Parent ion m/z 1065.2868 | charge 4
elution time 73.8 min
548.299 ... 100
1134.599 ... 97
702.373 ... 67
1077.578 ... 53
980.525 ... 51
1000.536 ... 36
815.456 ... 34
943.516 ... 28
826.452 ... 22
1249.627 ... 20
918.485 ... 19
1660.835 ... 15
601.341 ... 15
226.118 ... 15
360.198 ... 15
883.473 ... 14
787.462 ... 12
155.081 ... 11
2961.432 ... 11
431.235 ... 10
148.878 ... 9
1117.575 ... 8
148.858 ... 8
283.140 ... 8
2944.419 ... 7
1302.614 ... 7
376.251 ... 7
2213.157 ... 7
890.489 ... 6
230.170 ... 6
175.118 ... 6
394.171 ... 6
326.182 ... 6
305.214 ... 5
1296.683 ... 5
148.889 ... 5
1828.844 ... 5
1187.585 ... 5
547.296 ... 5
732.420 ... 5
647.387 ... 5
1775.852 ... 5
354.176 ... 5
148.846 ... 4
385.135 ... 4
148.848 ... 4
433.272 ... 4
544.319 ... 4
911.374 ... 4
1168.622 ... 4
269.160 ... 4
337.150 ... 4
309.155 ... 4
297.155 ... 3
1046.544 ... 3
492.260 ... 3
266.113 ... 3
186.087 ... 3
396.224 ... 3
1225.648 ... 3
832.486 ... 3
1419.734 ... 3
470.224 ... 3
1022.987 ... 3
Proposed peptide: (tmtpro)-AGDPGLQGPAGAP(ox)GEK(tmtpro)GEPGDDGPSGLDGPPGPQGLAGQR
Reliability: 55%
Lower-ranked matches: (tmtpro)-AGDPGLQGPAGAPGEK(tmtpro)GEP(ox)GDDGPSGLDGPPGPQGLAGQR, probability 10%; something else, probability 35%
These differ only in where the modification sits.
Peaks accounted for (top candidate): y1 = 175.118, y3 = 360.198, y4 = 431.235, y5 = 544.319, y6 = 601.341, y8 = 826.452, y9 = 883.473, y10 = 980.525, y11 = 1077.578, y12 = 1134.599, y13 = 1249.627, y15 = 1419.734, y18 = 1660.835, y19 = 1775.852, y22^2 = 1022.987, b1 = 376.251, b2 = 433.272, b3 = 548.299, b5 = 702.373, b6 = 815.456, b7 = 943.516, b8 = 1000.536, b10 = 1168.622, b11 = 1225.648, b12 = 1296.683, y12-NH3 = 1117.575, y28-H2O = 2944.419, a6 = 787.462, int. PG = 155.081, int. QG = 186.087, int. PQ = 226.118, int. QGP = 283.140, int. PAGA = 297.155, int. GPPG = 309.155, int. QGPA = 354.176, int. PGDD = 385.135, int. PGLQ = 396.224, int. PSGLD = 470.224, int. P(ox)GEK(tmtpro) = 732.420, int. P(ox)GEK(tmtpro)GE = 918.485, whole tag = 305.214

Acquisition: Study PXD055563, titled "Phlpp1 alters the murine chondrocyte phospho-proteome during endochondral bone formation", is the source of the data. Sample source (organism): Mus musculus. Sample details: material: chondrocytes; extract: total protein (unenriched); fraction: 03. For digestion, trypsin was used. The data come from Orbitrap Fusion Lumos.